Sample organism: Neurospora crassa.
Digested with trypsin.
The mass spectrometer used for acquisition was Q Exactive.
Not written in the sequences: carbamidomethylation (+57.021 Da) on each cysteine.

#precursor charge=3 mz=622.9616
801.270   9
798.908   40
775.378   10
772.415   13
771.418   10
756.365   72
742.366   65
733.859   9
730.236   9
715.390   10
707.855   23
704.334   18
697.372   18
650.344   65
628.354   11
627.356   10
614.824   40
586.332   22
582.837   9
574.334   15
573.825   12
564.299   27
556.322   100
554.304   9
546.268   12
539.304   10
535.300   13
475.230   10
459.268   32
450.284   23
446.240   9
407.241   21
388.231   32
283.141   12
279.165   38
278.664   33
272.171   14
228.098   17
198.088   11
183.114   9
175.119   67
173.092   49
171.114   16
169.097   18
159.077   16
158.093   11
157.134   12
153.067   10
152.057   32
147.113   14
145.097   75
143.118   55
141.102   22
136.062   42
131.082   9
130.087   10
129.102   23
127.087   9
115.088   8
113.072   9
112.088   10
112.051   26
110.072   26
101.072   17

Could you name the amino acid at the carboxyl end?
R (arginine).

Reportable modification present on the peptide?
Yes, as follows: phosphorylation on S4.

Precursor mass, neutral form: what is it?
1865.863 Da, the result of (m/z minus 1.00728) times 3.

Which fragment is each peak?
175.119 [y1]; 586.332 [y5]; 407.241 [y7(2+)]; 564.299 [y10(2+)]; 614.824 [y11(2+)]; 650.344 [y12(2+)]; 707.855 [y13(2+)]; 173.092 [b2]; 158.093 [y1-NH3]; 742.366 [y14-H3PO4(2+)]; 798.908 [y15-H3PO4(2+)]; 733.859 [b15-H3PO4(2+)]; 145.097 [a2]; 101.072 [immonium Q]; 112.088 [immonium R-NH3]

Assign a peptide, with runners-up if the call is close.
TAIS(ph)DATGQEARPVSQR (near certain, 99%)

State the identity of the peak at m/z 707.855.
At m/z 707.855: y13(2+), corresponding to the last 13 residues (DATGQEARPVSQR), charge 2+.

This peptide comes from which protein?
S-adenosyl-L-methionine-dependent methyltransferase (NCU00401, U9W8L7), residues 436 to 452.

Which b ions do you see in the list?
b2.